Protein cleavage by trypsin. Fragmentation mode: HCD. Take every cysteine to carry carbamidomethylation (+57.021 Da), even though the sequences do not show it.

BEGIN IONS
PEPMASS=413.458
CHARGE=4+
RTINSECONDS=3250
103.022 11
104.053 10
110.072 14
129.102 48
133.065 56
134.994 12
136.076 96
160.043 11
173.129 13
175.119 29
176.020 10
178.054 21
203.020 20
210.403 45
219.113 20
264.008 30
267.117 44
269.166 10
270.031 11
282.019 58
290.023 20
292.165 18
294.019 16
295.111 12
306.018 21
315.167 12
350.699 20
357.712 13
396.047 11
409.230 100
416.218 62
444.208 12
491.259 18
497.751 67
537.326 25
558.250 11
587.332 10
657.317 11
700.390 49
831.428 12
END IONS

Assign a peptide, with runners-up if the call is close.
NSLENVYMYKPHR
Estimated confidence: 0.99

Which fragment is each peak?
| m/z | ion |
|---|---|
| 175.119 | y1 |
| 409.230 | y3 |
| 537.326 | y4 |
| 269.166 | y4 2+ |
| 700.390 | y5 |
| 350.699 | y5 2+ |
| 831.428 | y6 |
| 416.218 | y6 2+ |
| 497.751 | y7 2+ |
| 315.167 | b3 |
| 444.208 | b4 |
| 558.250 | b5 |
| 657.317 | b6 |
| 267.117 | YM-CO internal |
| 292.165 | YK internal |
| 295.111 | YM internal |
| 104.053 | imm. M |
| 110.072 | imm. H |
| 136.076 | imm. Y |

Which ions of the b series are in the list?
b3, b4, b5 and b6.

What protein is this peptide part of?
BCLAF1 and THRAP3 family member 3 (BCLAF3, A2AJT9), residues 85 to 97.